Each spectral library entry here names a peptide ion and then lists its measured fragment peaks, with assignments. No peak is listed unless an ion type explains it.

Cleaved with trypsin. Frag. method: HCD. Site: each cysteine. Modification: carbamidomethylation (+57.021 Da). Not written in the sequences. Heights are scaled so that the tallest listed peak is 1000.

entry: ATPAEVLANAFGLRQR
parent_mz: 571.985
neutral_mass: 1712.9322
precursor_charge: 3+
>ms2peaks
Masse 120.081, Int. 174 "Imm-F"
Masse 141.102, Int. 1000 "internal PA-CO"
Masse 145.097, Int. 362 "a2"
Masse 158.092, Int. 77 "y1-NH3"
Masse 169.097, Int. 829 "internal PA"
Masse 173.092, Int. 267 "b2"
Masse 175.119, Int. 359 "y1"
Masse 185.128, Int. 81 "internal LA"
Masse 185.165, Int. 112 "internal VL-CO"
Masse 186.087, Int. 114 "internal AN"
Masse 201.087, Int. 342 "internal AE"
Masse 201.123, Int. 229 "internal EV-CO"
Masse 213.160, Int. 109 "internal VL"
Masse 229.118, Int. 209 "internal EV"
Masse 298.139, Int. 697 "internal PAE"
Masse 300.155, Int. 220 "internal AEV"
Masse 303.177, Int. 120 "y2"
Masse 397.208, Int. 196 "internal PAEV"
Masse 424.248, Int. 75 "y7^2"
Masse 481.268, Int. 95 "y8^2"
Masse 516.788, Int. 355 "y9^2"
Masse 612.358, Int. 235 "y5-NH3"
Masse 622.864, Int. 521 "y11^2"
Masse 678.381, Int. 107 "y12-H2O^2"
Masse 687.385, Int. 676 "y12^2"
Masse 722.904, Int. 797 "y13^2"
Masse 759.425, Int. 192 "y6-NH3"
Masse 771.430, Int. 353 "y14^2"
Masse 830.462, Int. 140 "y7-NH3"
Masse 944.506, Int. 208 "y8-NH3"
Masse 961.527, Int. 86 "y8"
Masse 1015.542, Int. 257 "y9-NH3"
Masse 1032.567, Int. 93 "y9"
Masse 1128.628, Int. 148 "y10-NH3"
Probability correct: 99%